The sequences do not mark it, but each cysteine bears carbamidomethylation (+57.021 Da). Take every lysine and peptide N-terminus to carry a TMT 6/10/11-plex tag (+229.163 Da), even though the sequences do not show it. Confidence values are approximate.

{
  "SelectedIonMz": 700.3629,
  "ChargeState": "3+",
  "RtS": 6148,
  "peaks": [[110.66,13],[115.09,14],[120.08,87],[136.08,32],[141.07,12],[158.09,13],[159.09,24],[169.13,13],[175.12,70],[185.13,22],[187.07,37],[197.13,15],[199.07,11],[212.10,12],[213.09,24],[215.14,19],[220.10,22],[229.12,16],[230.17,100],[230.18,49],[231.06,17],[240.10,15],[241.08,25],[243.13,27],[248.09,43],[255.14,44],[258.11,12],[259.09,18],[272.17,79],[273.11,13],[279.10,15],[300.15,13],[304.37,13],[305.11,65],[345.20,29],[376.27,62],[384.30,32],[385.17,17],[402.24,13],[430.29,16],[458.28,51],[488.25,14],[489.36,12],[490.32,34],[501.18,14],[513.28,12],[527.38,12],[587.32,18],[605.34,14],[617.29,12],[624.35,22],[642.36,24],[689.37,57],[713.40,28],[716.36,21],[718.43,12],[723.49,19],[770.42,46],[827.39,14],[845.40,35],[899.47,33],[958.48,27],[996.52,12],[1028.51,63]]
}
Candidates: {"DLPSAGEEILEVESEPR": "confident, 99%"}
Elemental formula: C87[13C]4H148N21[15N]O34 | Intensity explained: 43% | Bonds covered: 14 of 16 | Protein match: Translation initiation factor IF-2, mitochondrial (MTIF2, P46199) | Location: 423-439 | Protein's organism: Homo sapiens | Measured neutral mass: 2098.067 Da
Identified fragments: 230.17 (cleaved tag) | 272.17 (y2) | 175.12 (y1) | 1028.51 (b8) | 458.28 (b2) | 770.42 (b6) | 255.14 (y2-NH3) | 845.40 (y7) | 899.47 (b7) | 345.20 (b1) | 713.40 (b5) | 958.48 (y8) | 642.36 (b4) | 624.35 (b4-H2O) | 716.36 (y6) | 430.29 (a2) | 240.10 (int. AGE-H2O) | 827.39 (y7-H2O) | 488.25 (y4) | 158.09 (y1-NH3) | 617.29 (y5) | 258.11 (int. AGE)

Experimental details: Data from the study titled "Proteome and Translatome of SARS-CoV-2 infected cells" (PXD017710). Sample origin: Homo sapiens. Human cells were infected with SARS-CoV-2 and their proteome and translatome were profiled at 2, 6, 10 and 24 hours after infection. Samples were multiplexed with TMT labelling, with a bridge channel of control sample, and the pooled multiplex was fractionated by high-pH reversed-phase chromatography. Experimental condition: run type: fraction series; material: cells; fraction: 1. Peptides were generated by digestion with trypsin. Fragment spectra were generated by HCD and measured on Q Exactive HF.